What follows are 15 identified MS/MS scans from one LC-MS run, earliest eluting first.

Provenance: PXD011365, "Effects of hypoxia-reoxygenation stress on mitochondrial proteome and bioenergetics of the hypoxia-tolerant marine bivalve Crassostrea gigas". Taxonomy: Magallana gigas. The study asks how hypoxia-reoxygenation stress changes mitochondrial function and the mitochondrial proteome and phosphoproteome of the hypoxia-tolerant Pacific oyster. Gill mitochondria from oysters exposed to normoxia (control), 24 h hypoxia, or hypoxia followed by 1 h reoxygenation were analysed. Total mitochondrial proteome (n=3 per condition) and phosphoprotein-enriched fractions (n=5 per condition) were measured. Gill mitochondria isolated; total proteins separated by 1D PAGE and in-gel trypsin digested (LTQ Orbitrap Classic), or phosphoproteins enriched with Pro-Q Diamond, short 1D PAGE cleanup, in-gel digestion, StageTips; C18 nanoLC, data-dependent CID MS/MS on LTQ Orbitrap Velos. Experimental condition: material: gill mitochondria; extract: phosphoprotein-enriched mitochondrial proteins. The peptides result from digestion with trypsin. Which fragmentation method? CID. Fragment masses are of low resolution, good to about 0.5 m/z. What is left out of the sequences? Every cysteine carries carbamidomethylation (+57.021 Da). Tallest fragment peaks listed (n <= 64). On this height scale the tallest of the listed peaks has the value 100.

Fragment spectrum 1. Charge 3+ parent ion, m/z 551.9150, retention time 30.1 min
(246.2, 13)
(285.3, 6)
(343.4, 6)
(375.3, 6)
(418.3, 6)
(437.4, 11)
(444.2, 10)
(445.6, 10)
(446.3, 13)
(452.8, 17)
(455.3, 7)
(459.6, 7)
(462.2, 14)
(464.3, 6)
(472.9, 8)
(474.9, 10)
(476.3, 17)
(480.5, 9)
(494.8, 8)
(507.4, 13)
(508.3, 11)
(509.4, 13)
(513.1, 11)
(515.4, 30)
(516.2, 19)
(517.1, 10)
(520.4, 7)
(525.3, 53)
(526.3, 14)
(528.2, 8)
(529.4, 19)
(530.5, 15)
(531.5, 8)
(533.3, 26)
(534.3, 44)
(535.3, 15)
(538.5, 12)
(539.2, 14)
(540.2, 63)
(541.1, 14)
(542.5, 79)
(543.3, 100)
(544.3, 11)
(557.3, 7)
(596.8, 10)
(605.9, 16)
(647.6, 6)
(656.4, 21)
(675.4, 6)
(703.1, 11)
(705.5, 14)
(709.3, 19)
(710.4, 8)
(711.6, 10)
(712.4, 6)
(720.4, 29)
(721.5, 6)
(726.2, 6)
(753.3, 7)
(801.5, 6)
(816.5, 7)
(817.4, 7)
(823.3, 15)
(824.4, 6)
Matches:
1) TLQTVCQNCSSEAR: very strong, 99%
Matched peaks:
mz,ion
246.2,y2
375.3,y3
462.2,y4
709.3,y6
823.3,y7
476.3,y8 2+
605.9,y10 2+
656.4,y11 2+
720.4,y12 2+
444.2,b4
543.3,b5
525.3,b5-H2O
464.3,b8-H2O 2+
596.8,b10 2+ or y10-H2O 2+
526.3,b5-H2O iso1
544.3,b5 iso1
710.4,y6 iso1
824.4,y7 iso1

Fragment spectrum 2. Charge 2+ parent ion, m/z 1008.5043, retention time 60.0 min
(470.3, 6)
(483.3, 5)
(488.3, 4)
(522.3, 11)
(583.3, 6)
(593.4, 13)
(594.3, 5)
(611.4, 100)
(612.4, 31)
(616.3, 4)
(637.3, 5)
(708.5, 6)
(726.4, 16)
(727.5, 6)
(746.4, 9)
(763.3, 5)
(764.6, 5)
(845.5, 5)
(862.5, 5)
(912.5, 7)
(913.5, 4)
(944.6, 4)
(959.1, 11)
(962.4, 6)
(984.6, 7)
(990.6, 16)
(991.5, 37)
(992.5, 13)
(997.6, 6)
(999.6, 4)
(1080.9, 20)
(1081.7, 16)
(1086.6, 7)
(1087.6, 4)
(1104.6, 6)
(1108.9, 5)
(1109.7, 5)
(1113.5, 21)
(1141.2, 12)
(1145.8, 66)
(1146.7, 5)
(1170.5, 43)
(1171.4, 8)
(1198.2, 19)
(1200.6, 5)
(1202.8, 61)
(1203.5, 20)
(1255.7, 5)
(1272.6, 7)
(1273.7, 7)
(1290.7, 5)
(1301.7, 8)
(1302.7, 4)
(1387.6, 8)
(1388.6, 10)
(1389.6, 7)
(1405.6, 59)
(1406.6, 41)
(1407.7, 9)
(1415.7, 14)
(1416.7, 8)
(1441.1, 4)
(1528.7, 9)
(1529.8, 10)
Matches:
1) SEGTILNTNSSSVDPPAAQK: strong, 90%
Matched peaks:
mz,ion
611.4,y6
726.4,y7
1200.6,y12
1301.7,y13
1415.7,y14
1528.7,y15
488.3,b5
1104.6,b11
1290.7,b13
1405.6,b14
593.4,y6-H2O
470.3,b5-H2O
583.3,b6-H2O
1272.6,b13-H2O
1273.7,b13-NH3
1387.6,b14-H2O
1388.6,b14-NH3
612.4,y6 iso1
727.5,y7 iso1
1302.7,y13 iso1
1389.6,b14-NH3 iso1
1406.6,b14 iso1
1416.7,y14 iso1
1529.8,y15 iso1

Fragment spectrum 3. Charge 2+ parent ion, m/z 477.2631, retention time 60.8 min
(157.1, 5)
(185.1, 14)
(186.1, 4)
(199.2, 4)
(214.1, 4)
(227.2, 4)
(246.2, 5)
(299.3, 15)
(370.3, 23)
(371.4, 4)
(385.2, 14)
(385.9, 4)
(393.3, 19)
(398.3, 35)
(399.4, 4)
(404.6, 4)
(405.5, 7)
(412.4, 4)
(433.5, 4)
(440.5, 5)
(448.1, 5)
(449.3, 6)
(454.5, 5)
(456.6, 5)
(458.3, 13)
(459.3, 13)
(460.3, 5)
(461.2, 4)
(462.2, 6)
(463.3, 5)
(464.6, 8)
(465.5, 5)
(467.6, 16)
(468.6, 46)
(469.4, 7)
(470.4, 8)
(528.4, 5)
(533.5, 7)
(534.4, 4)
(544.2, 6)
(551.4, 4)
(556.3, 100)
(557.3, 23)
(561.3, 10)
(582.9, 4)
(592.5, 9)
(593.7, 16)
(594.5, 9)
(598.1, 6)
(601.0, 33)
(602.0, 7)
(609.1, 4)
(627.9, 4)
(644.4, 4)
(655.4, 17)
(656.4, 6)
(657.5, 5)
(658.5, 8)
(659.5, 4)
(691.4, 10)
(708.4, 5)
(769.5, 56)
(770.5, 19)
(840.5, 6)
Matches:
1) LANVYFAR: very strong, 99%
Matched peaks:
mz,ion
246.2,y2
393.3,y3
556.3,y4
655.4,y5
769.5,y6
385.2,y6 2+
840.5,y7
185.1,b2
299.3,b3
398.3,b4
561.3,b5
708.4,b6
544.2,b5-NH3
691.4,b6-NH3
370.3,a4
468.6,p-H2O 2+
399.4,b4 iso1
557.3,y4 iso1
656.4,y5 iso1
770.5,y6 iso1

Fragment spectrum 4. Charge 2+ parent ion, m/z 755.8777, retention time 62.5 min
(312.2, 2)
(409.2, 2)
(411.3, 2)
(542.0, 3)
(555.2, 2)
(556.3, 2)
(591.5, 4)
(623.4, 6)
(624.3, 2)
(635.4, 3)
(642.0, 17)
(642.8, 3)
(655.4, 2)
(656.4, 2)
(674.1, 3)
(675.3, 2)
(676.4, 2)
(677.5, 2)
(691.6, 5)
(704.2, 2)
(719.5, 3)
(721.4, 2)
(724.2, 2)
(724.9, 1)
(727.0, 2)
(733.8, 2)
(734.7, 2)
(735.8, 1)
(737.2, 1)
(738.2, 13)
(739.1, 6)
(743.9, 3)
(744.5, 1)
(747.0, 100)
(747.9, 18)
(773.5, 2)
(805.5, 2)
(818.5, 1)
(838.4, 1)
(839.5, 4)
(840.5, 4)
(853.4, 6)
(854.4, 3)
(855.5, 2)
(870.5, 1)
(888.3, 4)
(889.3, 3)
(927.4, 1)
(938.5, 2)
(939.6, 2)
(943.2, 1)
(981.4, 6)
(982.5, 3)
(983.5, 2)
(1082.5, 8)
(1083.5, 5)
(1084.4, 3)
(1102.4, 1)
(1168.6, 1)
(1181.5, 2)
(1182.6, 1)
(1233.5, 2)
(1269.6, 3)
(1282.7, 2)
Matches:
1) EVTVTKDDTLMMK: very strong, 99%
Matched peaks:
mz,ion
409.2,y3
623.4,y5
738.2,y6
853.4,y7
981.4,y8
1082.5,y9
542.0,y9 2+
591.5,y10 2+
642.0,y11 2+
691.6,y12 2+
888.3,b8
1233.5,b11
721.4,y6-NH3
747.0,p-H2O 2+
624.3,y5 iso1
739.1,y6 iso1
854.4,y7 iso1
889.3,b8 iso1
982.5,y8 iso1
1083.5,y9 iso1

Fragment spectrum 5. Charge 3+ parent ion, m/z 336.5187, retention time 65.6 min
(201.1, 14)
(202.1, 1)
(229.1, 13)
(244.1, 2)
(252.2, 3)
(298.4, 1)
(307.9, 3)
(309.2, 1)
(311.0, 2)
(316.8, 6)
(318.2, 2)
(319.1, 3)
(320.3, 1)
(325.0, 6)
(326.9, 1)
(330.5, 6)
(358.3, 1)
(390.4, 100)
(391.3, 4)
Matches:
1) DLFEDKIK: strong, 90%
Matched peaks:
mz,ion
252.2,y4 2+
316.8,y5 2+
390.4,y6 2+
229.1,b2
201.1,a2

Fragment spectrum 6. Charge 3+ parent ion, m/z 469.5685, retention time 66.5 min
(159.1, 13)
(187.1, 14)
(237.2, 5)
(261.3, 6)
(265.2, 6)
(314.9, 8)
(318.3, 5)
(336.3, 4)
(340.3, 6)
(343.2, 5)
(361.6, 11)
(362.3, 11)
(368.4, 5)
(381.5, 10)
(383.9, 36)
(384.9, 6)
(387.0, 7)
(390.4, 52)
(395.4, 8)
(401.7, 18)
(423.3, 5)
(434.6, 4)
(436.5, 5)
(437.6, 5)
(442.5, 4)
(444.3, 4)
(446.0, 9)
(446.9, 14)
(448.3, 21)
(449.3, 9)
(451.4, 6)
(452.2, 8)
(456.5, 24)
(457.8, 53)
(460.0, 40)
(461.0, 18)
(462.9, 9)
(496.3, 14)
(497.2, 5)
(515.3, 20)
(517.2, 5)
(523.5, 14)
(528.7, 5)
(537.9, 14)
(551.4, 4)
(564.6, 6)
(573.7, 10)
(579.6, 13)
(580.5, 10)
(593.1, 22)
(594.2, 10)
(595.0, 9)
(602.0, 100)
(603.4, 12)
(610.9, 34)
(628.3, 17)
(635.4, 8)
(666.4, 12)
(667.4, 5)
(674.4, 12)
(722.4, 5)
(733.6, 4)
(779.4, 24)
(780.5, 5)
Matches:
1) SVQEALGSCLTNK: very strong, 99%
Matched peaks:
mz,ion
261.3,y2
635.4,y5
318.3,y5 2+
722.4,y6
361.6,y6 2+
779.4,y7
390.4,y7 2+
446.9,y8 2+
610.9,y11 2+
187.1,b2
444.3,b4
515.3,b5
628.3,b6
343.2,b7 2+
523.5,b10 2+
537.9,y10-H2O 2+
602.0,y11-H2O 2+
457.8,b9-H2O 2+
159.1,a2
780.5,y7 iso1

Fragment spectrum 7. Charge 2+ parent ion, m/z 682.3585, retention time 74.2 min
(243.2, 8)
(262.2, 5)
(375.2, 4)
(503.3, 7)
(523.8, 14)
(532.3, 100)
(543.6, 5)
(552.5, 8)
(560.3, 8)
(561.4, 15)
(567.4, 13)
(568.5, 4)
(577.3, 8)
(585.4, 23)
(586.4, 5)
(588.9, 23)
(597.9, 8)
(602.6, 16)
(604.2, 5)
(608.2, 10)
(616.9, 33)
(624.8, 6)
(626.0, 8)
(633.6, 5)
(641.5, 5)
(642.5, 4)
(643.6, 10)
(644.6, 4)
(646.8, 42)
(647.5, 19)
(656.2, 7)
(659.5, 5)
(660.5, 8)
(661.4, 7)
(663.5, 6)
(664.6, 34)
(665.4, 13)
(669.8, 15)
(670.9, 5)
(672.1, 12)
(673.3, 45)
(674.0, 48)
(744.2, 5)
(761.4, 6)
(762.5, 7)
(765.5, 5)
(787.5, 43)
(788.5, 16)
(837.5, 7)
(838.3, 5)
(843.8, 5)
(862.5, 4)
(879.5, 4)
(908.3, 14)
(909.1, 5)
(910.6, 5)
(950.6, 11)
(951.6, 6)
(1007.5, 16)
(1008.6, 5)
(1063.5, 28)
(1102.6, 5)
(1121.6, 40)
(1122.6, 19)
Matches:
1) IENGYTTPLLDK: very strong, 99%
Matched peaks:
mz,ion
262.2,y2
375.2,y3
585.4,y5
787.5,y7
950.6,y8
1007.5,y9
1121.6,y10
561.4,y10 2+
626.0,y11 2+
243.2,b2
577.3,b5
1102.6,b10
567.4,y5-H2O
616.9,y11-H2O 2+
560.3,b5-NH3
761.4,b7-H2O
673.3,p-H2O 2+
568.5,y5-H2O iso1
586.4,y5 iso1
788.5,y7 iso1
951.6,y8 iso1
1008.6,y9 iso1
1122.6,y10 iso1

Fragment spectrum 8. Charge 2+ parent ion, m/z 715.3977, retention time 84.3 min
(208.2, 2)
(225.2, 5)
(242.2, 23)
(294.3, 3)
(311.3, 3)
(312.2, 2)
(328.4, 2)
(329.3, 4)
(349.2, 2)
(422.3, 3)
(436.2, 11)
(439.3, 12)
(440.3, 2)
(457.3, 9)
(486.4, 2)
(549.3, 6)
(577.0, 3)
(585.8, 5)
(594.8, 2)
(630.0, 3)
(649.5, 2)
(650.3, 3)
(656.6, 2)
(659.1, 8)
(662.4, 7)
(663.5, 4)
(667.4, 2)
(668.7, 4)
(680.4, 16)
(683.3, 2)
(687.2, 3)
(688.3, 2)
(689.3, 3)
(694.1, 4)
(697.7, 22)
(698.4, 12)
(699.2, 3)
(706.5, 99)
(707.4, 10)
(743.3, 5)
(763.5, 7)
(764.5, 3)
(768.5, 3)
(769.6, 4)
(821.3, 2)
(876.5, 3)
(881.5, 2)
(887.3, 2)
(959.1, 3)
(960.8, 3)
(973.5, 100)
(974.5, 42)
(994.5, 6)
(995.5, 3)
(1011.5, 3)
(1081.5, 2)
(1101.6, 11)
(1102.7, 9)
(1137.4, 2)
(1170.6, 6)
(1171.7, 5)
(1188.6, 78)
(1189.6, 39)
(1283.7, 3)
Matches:
1) LQSQPLTLLSSDK: very strong, 99%
Matched peaks:
mz,ion
349.2,y3
436.2,y4
549.3,y5
662.4,y6
763.5,y7
876.5,y8
973.5,y9
1101.6,y10
1188.6,y11
594.8,y11 2+
242.2,b2
329.3,b3
457.3,b4
667.4,b6
768.5,b7
881.5,b8
994.5,b9
1081.5,b10
1283.7,b12
1170.6,y11-H2O
225.2,b2-NH3
311.3,b3-H2O
706.5,p-H2O 2+
663.5,y6 iso1
764.5,y7 iso1
974.5,y9 iso1
995.5,b9 iso1
1102.7,y10 iso1
1189.6,y11 iso1

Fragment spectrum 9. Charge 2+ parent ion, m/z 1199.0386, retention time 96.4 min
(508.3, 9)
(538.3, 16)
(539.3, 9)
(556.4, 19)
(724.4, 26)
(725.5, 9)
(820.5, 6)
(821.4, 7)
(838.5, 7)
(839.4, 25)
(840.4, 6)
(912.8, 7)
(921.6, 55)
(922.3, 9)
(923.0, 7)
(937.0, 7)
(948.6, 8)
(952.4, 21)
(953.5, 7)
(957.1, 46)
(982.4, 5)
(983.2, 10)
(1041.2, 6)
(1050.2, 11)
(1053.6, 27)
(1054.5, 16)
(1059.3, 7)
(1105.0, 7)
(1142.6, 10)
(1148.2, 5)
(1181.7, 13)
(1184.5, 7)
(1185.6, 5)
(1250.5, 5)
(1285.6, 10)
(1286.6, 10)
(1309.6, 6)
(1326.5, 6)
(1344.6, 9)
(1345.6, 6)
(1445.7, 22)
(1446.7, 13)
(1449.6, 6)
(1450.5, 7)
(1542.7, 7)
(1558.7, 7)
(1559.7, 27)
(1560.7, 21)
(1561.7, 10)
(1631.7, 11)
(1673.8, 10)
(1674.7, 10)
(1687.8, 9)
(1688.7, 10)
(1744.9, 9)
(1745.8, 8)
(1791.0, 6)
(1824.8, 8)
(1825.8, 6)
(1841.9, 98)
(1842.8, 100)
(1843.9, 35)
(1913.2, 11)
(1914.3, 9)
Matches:
1) LGQGEAPGGANCTMTLDSEDFVK: very strong, 99%
Matched peaks:
mz,ion
508.3,y4
724.4,y6
839.4,y7
1053.6,y9
1184.5,y10
1285.6,y11
1559.7,y13
1687.8,y15
1744.9,y16
1841.9,y17
921.6,y17 2+
957.1,y18 2+
1050.2,y20 2+
1142.6,y22 2+
556.4,b6
838.5,b10
1344.6,b14
1558.7,b16
1673.8,b17
1542.7,y13-NH3
1824.8,y17-NH3
1041.2,y20-H2O 2+
1105.0,y21-H2O 2+
538.3,b6-H2O
820.5,b10-H2O
1326.5,b14-H2O
952.4,b11 or y8
1445.7,y12 or b15
725.5,y6 iso1
840.4,y7 iso1
1054.5,y9 iso1
1345.6,b14 iso1
1560.7,y13 iso1
1674.7,b17 iso1
1688.7,y15 iso1
1745.8,y16 iso1
1825.8,y17-NH3 iso1
1842.8,y17 iso1

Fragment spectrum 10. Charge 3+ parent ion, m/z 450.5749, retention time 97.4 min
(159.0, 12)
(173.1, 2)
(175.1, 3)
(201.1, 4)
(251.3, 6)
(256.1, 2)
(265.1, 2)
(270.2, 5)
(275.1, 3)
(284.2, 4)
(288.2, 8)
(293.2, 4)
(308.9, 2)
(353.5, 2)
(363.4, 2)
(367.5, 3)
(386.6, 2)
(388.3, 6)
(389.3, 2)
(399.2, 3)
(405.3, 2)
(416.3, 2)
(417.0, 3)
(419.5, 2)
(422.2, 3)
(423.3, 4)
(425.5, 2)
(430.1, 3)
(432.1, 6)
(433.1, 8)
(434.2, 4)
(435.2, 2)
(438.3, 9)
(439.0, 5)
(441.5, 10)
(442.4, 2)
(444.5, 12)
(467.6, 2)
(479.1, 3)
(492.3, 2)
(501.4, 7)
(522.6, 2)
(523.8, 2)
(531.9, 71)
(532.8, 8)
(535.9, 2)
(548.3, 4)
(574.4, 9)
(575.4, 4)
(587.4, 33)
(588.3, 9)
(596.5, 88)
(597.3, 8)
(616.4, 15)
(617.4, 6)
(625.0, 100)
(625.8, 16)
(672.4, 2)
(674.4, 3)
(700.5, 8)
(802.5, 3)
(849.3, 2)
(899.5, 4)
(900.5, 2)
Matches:
1) TGEYPWDIIKK: very strong, 99%
Matched peaks:
mz,ion
388.3,y3
501.4,y4
616.4,y5
308.9,y5 2+
802.5,y6
899.5,y7
531.9,y8 2+
596.5,y9 2+
625.0,y10 2+
288.2,b3
548.3,b5
849.3,b7
441.5,y7-H2O 2+
587.4,y9-H2O 2+
444.5,p-H2O 3+
617.4,y5 iso1
900.5,y7 iso1

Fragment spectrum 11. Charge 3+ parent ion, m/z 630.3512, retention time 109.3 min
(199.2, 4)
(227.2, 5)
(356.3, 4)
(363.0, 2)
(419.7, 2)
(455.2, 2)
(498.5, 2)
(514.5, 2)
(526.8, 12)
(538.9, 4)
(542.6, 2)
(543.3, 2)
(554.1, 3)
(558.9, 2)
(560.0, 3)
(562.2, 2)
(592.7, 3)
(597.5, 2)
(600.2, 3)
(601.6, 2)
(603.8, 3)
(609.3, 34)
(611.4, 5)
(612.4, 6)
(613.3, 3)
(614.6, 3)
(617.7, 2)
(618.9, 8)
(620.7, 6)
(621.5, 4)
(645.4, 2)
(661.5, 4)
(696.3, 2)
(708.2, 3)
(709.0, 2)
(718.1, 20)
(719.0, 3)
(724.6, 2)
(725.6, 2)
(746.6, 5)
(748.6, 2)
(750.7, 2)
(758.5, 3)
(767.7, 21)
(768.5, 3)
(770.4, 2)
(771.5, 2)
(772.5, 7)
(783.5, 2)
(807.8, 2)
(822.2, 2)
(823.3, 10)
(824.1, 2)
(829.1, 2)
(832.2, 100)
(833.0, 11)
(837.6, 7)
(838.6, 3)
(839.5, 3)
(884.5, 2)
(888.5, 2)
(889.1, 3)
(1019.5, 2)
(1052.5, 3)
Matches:
1) LLEVIRIPATSDATFDK: very strong, 99%
Matched peaks:
mz,ion
884.5,y8
1052.5,y10
526.8,y10 2+
661.5,y12 2+
718.1,y13 2+
767.7,y14 2+
832.2,y15 2+
227.2,b2
356.3,b3
455.2,b4
724.6,b6
837.6,b7
554.1,b10 2+
823.3,y15-H2O 2+
199.2,a2
838.6,b7 iso1

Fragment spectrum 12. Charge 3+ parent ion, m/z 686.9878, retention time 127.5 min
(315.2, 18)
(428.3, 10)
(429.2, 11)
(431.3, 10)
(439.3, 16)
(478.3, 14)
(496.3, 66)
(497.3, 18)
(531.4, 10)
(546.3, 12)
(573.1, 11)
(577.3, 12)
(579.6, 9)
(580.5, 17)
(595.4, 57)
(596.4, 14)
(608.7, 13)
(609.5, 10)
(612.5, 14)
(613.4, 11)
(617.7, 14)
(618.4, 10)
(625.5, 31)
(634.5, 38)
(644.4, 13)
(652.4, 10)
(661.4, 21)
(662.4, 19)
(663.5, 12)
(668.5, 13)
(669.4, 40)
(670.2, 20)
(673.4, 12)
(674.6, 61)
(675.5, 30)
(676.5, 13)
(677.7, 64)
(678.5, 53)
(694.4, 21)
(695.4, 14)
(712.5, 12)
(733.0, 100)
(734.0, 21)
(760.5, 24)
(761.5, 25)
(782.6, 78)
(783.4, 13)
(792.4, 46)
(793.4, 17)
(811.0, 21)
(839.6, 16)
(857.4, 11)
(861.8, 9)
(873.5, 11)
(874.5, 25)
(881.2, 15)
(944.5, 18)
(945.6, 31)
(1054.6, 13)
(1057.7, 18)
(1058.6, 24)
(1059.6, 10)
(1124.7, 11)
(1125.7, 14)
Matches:
1) CFIEEIPDETMVVGTYR: strong, 90%
Matched peaks:
mz,ion
439.3,y3
496.3,y4
595.4,y5
694.4,y6
634.5,y11 2+
792.4,b6
733.0,b12 2+
782.6,b13 2+
478.3,y4-H2O
674.6,b11-H2O 2+
811.0,b14 2+ or y14-H2O 2+
497.3,y4 iso1
596.4,y5 iso1
793.4,b6 iso1

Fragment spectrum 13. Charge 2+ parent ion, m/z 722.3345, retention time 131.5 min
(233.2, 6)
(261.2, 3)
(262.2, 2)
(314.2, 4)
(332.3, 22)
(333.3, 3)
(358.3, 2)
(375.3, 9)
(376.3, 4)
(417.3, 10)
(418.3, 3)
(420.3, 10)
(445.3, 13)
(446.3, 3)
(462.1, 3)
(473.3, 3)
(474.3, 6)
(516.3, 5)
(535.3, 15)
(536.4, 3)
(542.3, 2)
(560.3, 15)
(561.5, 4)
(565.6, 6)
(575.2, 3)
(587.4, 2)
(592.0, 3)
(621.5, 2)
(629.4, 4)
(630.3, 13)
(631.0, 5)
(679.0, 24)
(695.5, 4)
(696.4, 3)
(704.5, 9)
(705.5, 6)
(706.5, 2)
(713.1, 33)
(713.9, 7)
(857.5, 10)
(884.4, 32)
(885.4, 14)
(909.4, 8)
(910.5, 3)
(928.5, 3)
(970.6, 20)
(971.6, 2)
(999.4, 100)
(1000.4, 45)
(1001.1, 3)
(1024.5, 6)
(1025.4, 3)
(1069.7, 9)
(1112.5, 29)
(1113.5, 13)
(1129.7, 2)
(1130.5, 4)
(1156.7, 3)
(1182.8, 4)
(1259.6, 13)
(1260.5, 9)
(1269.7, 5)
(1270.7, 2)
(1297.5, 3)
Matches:
1) SPFIDYWDCLK: very strong, 99%
Matched peaks:
mz,ion
420.3,y3
535.3,y4
884.4,y6
999.4,y7
1112.5,y8
1259.6,y9
630.3,y9 2+
679.0,y10 2+
332.3,b3
445.3,b4
560.3,b5
909.4,b7
1024.5,b8
1297.5,b10
314.2,b3-H2O
542.3,b5-H2O
417.3,a4
695.5,a6
1269.7,a10
713.1,p-H2O 2+
446.3,b4 iso1
536.4,y4 iso1
561.5,b5 iso1
885.4,y6 iso1
910.5,b7 iso1
1000.4,y7 iso1
1025.4,b8 iso1
1113.5,y8 iso1
1260.5,y9 iso1

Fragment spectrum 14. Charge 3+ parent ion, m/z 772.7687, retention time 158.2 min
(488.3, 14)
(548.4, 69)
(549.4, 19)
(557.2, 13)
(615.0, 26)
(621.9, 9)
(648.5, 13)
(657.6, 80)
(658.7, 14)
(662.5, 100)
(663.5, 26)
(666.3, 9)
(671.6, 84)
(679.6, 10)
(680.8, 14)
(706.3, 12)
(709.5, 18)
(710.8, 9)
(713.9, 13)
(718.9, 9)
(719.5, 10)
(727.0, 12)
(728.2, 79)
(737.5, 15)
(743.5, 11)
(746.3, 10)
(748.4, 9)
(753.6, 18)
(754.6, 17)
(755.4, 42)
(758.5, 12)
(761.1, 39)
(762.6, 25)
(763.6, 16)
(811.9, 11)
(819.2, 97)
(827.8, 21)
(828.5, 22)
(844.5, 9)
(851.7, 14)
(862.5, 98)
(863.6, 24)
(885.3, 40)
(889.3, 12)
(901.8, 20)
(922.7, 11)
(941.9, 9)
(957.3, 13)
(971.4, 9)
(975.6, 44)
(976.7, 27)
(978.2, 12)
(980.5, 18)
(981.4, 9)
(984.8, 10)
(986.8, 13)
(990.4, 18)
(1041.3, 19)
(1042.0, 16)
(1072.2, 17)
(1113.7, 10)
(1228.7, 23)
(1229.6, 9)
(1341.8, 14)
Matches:
1) ATTAAVVETIRDIISLNPIYR: very strong, 99%
Matched peaks:
mz,ion
548.4,y4
662.5,y5
862.5,y7
975.6,y8
488.3,y8 2+
680.8,y11 2+
901.8,y15 2+
986.8,y17 2+
743.5,b8
844.5,b9
1113.7,b11
1228.7,b12
615.0,b12 2+
1341.8,b13
671.6,b13 2+
728.2,b14 2+
885.3,b17 2+
990.4,b19 2+
819.2,b16-H2O 2+
549.4,y4 iso1
663.5,y5 iso1
863.6,y7 iso1
976.7,y8 iso1
1229.6,b12 iso1

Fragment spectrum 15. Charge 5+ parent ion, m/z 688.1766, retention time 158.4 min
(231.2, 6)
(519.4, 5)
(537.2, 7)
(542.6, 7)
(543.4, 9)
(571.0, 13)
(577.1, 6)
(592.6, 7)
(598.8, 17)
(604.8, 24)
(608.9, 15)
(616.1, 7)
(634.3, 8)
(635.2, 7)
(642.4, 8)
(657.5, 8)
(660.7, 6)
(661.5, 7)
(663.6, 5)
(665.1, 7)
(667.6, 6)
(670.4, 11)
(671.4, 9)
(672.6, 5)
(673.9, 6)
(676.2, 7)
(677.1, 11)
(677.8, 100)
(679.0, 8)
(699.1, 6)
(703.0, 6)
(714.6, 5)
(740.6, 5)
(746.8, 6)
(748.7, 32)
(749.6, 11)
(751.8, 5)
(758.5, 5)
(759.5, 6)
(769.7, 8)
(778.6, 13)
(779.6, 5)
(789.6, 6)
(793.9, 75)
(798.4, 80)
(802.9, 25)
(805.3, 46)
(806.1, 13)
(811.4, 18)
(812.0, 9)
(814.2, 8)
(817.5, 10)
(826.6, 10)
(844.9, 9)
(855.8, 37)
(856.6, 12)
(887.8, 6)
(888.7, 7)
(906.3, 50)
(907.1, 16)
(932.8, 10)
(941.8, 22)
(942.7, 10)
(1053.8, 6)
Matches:
1) VMSVDKVQTPDLGGQATTLEVIQAIIEDIKPK: strong, 90%
Matched peaks:
mz,ion
748.7,y13 2+
906.3,y16 2+
604.8,y16 3+
941.8,y17 2+
817.5,y23 3+
231.2,b2
759.5,b7
543.4,b10 2+
657.5,b12 2+
714.6,b14 2+
778.6,b15 2+
814.2,b16 2+
932.8,y17-H2O 2+
642.4,b6-H2O
805.3,y14 2+ or b16-H2O 2+
855.8,y15 2+ or b17-H2O 2+